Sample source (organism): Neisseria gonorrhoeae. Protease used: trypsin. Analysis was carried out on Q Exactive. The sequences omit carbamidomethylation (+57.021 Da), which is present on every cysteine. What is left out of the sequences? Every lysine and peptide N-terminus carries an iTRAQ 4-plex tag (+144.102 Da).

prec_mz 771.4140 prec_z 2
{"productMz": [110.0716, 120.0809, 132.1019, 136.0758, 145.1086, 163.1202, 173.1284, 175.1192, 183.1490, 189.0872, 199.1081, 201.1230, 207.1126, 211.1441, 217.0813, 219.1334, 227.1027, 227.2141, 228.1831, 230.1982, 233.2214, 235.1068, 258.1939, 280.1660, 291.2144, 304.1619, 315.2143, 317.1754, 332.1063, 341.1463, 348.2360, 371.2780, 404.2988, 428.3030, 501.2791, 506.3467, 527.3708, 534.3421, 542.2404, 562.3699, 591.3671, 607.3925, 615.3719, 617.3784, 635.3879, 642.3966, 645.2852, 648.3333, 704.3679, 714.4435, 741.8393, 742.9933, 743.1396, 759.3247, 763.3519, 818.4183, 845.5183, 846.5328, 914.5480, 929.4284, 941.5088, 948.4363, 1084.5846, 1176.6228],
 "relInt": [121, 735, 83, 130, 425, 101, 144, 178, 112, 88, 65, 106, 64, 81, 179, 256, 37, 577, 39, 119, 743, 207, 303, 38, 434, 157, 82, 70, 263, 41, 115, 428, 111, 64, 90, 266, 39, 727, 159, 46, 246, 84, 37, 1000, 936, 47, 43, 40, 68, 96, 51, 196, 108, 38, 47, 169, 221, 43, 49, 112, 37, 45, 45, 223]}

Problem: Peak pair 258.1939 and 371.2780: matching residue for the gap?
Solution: Peak-to-peak difference 113.0841; matches leucine or isoleucine (L/I), residue mass 113.0841.

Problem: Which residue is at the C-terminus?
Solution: That is leucine or isoleucine (L/I).

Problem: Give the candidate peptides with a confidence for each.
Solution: ILYTPISEDFSI, high

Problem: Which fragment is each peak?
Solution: b4-H2O at 617.3784, b4 at 635.3879, imm(F) at 120.0809, b3 at 534.3421, b2 at 371.2780, tag ion at 145.1086, b1 at 258.1939, a3 at 506.3467, internal-SED at 332.1063, y2 at 219.1334, b9 at 1176.6228, b6 at 845.5183, internal-FS at 235.1068, internal-SE at 217.0813, imm(Y) at 136.0758, a1 at 230.1982, internal-PI-CO at 183.1490, y2-H2O at 201.1230, internal-SE-CO at 189.0872, a4 at 607.3925, y1 at 132.1019, internal-PI at 211.1441, internal-TP at 199.1081, internal-FS-CO at 207.1126, b7-H2O at 914.5480